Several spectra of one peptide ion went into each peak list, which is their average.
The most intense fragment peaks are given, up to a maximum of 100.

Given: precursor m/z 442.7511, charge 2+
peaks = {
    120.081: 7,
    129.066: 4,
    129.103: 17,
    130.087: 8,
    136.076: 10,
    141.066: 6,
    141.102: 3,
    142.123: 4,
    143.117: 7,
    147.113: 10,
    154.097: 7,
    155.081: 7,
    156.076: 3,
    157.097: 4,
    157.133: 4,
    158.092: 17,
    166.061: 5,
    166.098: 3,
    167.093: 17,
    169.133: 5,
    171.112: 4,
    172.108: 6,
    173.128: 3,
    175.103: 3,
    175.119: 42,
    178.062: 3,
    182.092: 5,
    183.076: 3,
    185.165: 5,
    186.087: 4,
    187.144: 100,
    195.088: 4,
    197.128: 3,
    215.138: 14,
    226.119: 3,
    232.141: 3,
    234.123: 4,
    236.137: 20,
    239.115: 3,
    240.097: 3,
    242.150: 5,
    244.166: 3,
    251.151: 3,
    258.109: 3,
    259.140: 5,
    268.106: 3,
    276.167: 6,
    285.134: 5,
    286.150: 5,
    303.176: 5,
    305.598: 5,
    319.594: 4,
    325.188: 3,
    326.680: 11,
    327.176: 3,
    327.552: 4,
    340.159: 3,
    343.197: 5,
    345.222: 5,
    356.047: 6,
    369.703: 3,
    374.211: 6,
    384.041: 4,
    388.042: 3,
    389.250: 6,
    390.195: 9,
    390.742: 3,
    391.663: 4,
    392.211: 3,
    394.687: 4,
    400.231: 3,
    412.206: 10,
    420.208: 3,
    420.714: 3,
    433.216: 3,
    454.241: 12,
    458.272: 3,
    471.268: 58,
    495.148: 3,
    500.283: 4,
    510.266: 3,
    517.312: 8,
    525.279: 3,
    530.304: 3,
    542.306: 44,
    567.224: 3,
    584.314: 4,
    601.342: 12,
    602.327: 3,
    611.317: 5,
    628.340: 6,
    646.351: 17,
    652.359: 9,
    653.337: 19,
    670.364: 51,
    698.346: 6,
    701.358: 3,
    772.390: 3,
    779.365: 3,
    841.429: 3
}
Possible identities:
1. TLQAPAQR	0.99
Modifications: none | Monoisotopic mass: 883.4876 Da | Cleavages seen: 6 of 7 | Order not fixed by the main ion series: T1-L2
Interpreted peaks: y(1)-NH3 (158.092) | y(1) (175.119) | a(2) (187.144) | b(2)-H2O (197.128) | b(2) (215.138) | y(4) 2+ (236.137) | internal-LQ (242.150) | y(2)-NH3 (286.150) | y(2) (303.176) | b(3)-H2O (325.188) | y(6)-NH3 2+ (327.176) | b(3) (343.197) | y(3) (374.211) | y(4)-NH3 (454.241) | y(4) (471.268) | y(5)-NH3 (525.279) | y(5) (542.306) | y(6)-NH3 (653.337) | y(6) (670.364)

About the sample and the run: The sample was prepared from Escherichia coli. Note that fragmentation was by HCD.